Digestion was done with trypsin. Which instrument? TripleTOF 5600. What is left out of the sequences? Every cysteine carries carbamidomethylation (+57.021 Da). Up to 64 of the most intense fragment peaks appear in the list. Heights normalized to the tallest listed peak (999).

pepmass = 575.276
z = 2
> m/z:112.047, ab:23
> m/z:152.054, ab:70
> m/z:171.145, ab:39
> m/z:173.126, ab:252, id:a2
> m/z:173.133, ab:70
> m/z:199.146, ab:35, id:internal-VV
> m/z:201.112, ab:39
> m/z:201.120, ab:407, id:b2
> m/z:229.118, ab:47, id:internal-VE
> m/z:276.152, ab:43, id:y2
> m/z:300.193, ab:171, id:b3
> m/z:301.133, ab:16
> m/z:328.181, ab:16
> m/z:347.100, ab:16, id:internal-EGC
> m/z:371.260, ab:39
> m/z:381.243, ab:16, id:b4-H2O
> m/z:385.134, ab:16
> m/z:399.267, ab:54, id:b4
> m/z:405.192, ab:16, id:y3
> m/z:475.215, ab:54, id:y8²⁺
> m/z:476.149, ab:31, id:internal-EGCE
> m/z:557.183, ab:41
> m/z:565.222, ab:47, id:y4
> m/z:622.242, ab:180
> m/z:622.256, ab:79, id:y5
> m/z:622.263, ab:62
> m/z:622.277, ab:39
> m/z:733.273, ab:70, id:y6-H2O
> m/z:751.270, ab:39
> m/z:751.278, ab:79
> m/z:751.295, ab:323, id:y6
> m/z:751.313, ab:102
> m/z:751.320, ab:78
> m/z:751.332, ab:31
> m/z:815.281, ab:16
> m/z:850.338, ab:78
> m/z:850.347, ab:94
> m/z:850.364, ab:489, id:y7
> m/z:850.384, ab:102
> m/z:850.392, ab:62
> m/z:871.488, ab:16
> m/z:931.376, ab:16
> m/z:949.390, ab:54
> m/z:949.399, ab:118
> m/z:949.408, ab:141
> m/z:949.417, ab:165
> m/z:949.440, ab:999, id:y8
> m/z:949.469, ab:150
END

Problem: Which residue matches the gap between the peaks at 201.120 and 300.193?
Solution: The observed gap, 99.073, agrees with the residue mass of valine (V), 99.068.

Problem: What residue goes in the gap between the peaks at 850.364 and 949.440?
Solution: Gap: 99.076 | Match: valine (V) | Residue mass: 99.068

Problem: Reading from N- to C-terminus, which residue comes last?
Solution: K = lysine.

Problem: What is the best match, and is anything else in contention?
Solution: TVVVEGCEEK, probability 0.99

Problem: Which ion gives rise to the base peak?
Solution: mz=949.440; ion=y8; description=the last 8 residues (VVEGCEEK), charge 1+